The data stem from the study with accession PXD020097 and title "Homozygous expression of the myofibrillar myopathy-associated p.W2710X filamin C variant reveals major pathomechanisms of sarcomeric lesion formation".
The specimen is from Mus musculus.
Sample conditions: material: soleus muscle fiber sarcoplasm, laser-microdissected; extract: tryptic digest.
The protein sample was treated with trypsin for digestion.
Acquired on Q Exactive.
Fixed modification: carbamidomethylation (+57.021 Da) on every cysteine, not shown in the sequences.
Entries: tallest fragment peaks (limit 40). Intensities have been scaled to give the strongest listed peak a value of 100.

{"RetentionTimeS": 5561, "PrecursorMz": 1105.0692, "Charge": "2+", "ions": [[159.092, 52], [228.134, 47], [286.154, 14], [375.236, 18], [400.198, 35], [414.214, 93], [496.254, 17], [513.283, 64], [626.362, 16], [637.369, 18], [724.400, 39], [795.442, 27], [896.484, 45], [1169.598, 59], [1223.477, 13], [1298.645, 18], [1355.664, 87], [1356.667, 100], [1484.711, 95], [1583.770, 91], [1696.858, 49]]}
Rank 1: LNWVIVEGECLTASYVVTR 99%
Calculated mass: 2208.1249 Da; Precursor mass error: -0.5 ppm; Cleavages seen: 13 of 18; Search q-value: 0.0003; Residues the ladder does not order: L1-N2, C10-L11, Y15-V16, V17-R19
Assigned peaks: 1356.667 (y12 13C) | 1484.711 (y13) | 414.214 (b3) | 1583.770 (y14) | 1355.664 (y12) | 513.283 (b4) | 1169.598 (y10) | 159.092 (imm W) | 1696.858 (y15) | 228.134 (b2) | 896.484 (y8) | 724.400 (y6) | 400.198 (internal NWV) | 795.442 (y7) | 1298.645 (y11) | 375.236 (y3) | 637.369 (y5) | 496.254 (b4-NH3) | 626.362 (b5) | 286.154 (internal WV)